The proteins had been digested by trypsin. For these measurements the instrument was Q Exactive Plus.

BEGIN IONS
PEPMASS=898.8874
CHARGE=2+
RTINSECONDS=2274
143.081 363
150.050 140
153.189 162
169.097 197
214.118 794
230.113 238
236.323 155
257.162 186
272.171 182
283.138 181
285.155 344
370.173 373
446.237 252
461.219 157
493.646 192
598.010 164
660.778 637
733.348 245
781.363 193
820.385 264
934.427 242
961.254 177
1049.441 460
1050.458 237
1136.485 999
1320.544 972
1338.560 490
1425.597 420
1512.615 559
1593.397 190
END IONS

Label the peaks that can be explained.
y2 +PR	272.171
y4 +SS	446.237
y7 +GTE	733.348
y8 +S	820.385
y9 +N	934.427
y10 +D	1049.441
y11 +S	1136.485
y12 +W(+15.99)	1338.560
y13 +S	1425.597
y14 +S	1512.615
b2 +AA	143.081
b3 +A	214.118
b4 +A	285.155
y12-18	1320.544
y12-18^2	660.778
a4	257.162
int(AAS)	230.113

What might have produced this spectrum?
AAAASSW(+15.99)SDNSGTESSPR
Confidence: 90%
Other candidates: none found

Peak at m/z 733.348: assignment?
m/z 733.348 is identified as y7, representing the last 7 residues (GTESSPR), charge 1+.

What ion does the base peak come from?
The annotation at m/z 1136.485 is y11, which stands for the last 11 residues (SDNSGTESSPR), charge 1+.

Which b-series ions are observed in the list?
b2, b3 and b4.

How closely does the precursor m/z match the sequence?
theoretical_mz=898.8877; error=-0.4 ppm.